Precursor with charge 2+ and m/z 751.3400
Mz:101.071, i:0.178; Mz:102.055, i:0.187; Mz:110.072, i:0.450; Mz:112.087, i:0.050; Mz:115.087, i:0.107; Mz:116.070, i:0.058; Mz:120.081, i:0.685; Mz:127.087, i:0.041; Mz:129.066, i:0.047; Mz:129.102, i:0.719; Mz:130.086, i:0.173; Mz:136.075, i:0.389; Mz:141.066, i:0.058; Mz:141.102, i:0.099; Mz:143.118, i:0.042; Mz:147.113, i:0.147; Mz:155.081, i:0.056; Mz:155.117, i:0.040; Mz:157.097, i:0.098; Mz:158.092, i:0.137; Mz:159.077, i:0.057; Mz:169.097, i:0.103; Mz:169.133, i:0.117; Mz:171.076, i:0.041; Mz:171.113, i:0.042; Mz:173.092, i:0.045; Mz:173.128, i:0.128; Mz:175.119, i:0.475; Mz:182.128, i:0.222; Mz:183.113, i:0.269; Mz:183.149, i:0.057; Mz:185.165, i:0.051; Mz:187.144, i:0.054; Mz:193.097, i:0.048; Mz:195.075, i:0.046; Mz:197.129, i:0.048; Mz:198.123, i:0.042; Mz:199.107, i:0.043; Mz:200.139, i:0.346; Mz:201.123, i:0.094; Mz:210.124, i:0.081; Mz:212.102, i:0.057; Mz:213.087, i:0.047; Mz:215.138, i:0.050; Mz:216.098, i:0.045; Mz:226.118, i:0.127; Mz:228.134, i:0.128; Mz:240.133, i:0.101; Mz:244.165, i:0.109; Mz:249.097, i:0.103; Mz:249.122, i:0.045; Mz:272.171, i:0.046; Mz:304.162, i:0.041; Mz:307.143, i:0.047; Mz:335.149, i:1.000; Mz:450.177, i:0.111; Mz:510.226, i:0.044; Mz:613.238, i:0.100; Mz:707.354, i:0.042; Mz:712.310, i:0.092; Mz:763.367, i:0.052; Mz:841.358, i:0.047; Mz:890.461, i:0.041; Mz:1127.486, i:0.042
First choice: QVFTNAEVYN(deam)C(cam)R - 0.99
Mods: deamidation on N10 and carbamidomethylation on C11; Theoretical neutral mass: 1500.6667 Da; Precursor error: -0.9 ppm; Intensity explained: 48%; Backbone bonds with an ion: 8 of 11; Protein match: Tyrosine-protein kinase BAZ1B (BAZ1B, Q9UIG0); Location: 1410-1421; Taxon: Homo sapiens; Neutral mass: 1500.665 Da; Residues the ladder does not order: Q1-V2, T4-A6
Annotation: 175.119 -> y1, 335.149 -> y2, 450.177 -> y3, 613.238 -> y4, 712.310 -> y5, 841.358 -> y6, 1127.486 -> y9, 228.134 -> b2, 158.092 -> y1-NH3, 210.124 -> b2-H2O, 101.071 -> a1, 200.139 -> a2, 216.098 -> int TN, 249.122 -> int FT, 102.055 -> Imm-E, 112.087 -> Imm-R-NH3, 120.081 -> Imm-F, 136.075 -> Imm-Y

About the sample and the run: Source organism: Homo sapiens. Sample conditions: strain: primary human umbilical vein endothelial cells (HUVEC); material: cells; extract: nuclear protein fraction; treatment: untreated control; method: Q Exactive, data-dependent label-free. Proteins were subjected to digestion with trypsin. Tandem mass spectra were obtained by HCD.